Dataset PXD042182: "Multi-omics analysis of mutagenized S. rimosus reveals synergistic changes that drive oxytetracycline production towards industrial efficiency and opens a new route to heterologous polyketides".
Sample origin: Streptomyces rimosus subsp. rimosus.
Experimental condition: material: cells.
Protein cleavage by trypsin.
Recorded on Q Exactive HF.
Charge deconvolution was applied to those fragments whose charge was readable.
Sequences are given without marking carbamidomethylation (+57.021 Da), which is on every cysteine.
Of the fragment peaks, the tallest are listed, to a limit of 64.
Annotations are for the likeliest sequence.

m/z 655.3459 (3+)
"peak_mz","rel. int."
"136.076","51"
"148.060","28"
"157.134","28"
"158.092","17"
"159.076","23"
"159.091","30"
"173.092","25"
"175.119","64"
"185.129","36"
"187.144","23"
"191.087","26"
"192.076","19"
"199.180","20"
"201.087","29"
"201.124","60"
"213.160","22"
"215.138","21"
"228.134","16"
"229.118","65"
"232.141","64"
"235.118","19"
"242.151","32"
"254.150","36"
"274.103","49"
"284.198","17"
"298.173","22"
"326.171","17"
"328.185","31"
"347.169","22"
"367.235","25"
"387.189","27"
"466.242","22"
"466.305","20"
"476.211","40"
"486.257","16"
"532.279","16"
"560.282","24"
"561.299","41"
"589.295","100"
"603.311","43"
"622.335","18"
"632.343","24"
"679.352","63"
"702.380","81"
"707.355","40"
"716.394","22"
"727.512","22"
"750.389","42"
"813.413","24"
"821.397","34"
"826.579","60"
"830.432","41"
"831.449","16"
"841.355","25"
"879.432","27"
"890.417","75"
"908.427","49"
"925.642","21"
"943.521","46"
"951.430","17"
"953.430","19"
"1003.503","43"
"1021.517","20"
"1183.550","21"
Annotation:
589.295 y5
702.380 y6
890.417 b8-H2O
175.119 y1
232.141 y2
908.427 b8
943.521 y8
1003.503 b9-H2O
830.432 y7
707.355 b6
476.211 y4
821.397 b7
813.413 y7-NH3
560.282 b5
347.169 y3
1021.517 b9
235.118 b2
158.092 y1-NH3
326.171 int. PDI
Peptide matches:
1. [Delta:H(2)C(2)]-AHPDIFNSLLQILEDGR - favoured